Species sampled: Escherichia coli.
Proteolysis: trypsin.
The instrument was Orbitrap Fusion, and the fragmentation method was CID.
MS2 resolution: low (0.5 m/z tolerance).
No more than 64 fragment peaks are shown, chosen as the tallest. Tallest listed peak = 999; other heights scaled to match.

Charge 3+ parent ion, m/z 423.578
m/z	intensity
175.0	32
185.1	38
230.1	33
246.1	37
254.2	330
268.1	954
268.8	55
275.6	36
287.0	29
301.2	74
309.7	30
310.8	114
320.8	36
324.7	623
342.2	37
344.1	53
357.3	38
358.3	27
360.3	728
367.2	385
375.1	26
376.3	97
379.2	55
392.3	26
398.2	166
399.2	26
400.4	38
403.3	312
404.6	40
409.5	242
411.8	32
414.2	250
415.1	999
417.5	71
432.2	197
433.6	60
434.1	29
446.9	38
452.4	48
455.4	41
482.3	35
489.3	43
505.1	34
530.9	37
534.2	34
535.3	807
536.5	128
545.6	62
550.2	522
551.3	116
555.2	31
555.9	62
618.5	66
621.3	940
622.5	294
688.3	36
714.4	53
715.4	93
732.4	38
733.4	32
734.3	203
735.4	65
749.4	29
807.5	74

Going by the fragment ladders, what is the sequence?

The uncharged mass of the precursor at m/z 423.578 (3+) is 1267.712 Da.

y ladder as read from the C-terminus, with water plus a proton (19.018) as the base:
y1 175.0: +156.0 = R
y3 403.3: +228.3 = possibly D + L/I, or E + V, or M + P, or N + N (order not shown)
y4 550.2: +146.9 = F
y5 621.3: +71.1 = A
y6 734.3: +113.0 = L/I
Beyond the last y ion, up to the whole peptide (MH+): 534.4 = residues not identified by this step

For the b series, read from the N-terminus and start from a proton (1.007):
b1 301.2: +300.2 = A with the terminal +229.16
b2 398.2: +97.0 = P
b3 535.3: +137.1 = H

These singly charged ions give only part of the sequence: [+229.1629]-APHLAF[228.3 Da]R. Each L may be isoleucine.

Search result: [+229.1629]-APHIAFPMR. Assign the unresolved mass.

PM weighs 228.093, for the gap of 228.3.
Calculated mass 1267.706 Da; observed 1267.712 Da.

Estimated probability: 99%
What each peak is: 175.0 = y1 | 403.3 = y3 | 550.2 = y4 | 275.6 = y4^2+ | 621.3 = y5 | 734.3 = y6 | 301.2 = b1 | 398.2 = b2 | 535.3 = b3 | 268.1 = b3^2+ | 324.7 = b4^2+ | 360.3 = b5^2+ | 482.3 = b7^2+ | 399.2 = b2 iso1 | 551.3 = y4 iso1 | 622.5 = y5 iso1 | 735.4 = y6 iso1